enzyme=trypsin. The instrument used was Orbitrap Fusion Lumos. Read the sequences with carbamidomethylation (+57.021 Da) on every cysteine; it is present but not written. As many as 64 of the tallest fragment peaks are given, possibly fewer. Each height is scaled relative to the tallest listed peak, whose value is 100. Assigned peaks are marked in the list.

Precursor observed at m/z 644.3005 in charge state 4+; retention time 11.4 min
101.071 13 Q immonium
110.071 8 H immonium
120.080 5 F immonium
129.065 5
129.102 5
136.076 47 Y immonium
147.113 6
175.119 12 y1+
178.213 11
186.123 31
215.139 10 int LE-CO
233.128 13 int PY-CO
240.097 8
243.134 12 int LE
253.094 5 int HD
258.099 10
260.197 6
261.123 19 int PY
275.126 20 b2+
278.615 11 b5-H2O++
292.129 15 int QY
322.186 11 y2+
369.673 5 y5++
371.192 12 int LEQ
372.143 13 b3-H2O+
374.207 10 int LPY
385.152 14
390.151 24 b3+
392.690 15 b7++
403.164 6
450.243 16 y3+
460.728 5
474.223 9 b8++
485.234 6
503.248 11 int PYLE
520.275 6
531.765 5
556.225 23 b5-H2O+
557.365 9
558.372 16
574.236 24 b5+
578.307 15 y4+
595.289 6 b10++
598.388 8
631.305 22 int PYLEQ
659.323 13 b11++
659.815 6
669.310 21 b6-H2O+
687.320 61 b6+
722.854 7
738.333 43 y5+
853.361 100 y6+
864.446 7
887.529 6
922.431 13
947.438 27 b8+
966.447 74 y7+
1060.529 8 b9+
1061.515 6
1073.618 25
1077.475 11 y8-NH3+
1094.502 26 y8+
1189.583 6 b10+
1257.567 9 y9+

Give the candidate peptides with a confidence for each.
HHDPSLPYLEQYQIDCQQFR
How sure: almost certain, 99%